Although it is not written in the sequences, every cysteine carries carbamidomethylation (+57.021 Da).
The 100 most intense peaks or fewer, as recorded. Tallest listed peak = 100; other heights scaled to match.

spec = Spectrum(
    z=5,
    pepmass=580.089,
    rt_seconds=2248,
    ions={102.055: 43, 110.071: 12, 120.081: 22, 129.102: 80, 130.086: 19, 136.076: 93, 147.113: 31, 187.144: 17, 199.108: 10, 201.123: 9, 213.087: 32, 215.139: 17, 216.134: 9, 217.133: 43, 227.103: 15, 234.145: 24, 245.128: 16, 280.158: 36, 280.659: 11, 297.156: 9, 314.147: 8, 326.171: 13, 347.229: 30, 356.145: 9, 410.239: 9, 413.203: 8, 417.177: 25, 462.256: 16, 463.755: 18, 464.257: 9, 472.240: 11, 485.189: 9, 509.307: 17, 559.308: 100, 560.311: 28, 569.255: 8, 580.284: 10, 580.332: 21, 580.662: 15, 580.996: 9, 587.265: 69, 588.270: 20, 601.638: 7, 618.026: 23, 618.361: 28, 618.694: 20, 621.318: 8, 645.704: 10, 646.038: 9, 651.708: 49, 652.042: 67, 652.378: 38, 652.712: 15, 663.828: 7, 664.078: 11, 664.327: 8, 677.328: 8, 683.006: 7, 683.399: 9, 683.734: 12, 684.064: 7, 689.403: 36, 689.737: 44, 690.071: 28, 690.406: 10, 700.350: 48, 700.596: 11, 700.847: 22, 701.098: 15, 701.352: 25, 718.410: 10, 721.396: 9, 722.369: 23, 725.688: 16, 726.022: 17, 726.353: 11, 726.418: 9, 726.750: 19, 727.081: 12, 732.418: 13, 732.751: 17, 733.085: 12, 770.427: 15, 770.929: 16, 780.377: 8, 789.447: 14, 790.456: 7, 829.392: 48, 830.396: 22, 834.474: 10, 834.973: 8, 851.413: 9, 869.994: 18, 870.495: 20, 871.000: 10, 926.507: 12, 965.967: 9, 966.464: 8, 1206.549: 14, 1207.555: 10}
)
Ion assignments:
mz,ion
102.055,immonium E
110.071,immonium H
120.081,immonium F
129.102,y1-H2O
130.086,y1-NH3
136.076,immonium Y
147.113,y1
216.134,y2-H2O
217.133,a2
234.145,y2
245.128,b2
280.158,y5 2+
280.659,y5 2+ isotope
326.171,internal PDL
347.229,y3
356.145,internal PEE
413.203,internal PDLS
417.177,b4
462.256,y4
485.189,internal PEEE
559.308,y5
560.311,y5 isotope
722.369,y6
725.688,b18 3+
726.022,b18 3+ isotope
726.353,b18 3+ 2nd isotope
851.413,y7
1206.549,y10
1207.555,y10 isotope
Top hit: PFGN[Deamidated]THNKFKLNYKPEEEYPDLSK
Certainty: 0.80
Other contenders: PFGNTHN[Deamidated]KFKLNYKPEEEYPDLSK (prob. 0.10)
Localization is not certain.
Taxon: Homo sapiens

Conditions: The sample is from Homo sapiens. The sample: material: right atrium biopsy; clinical group: mitral valve regurgitation; fraction: 10. The digest was prepared with trypsin. Which instrument and fragmentation? Q Exactive and HCD.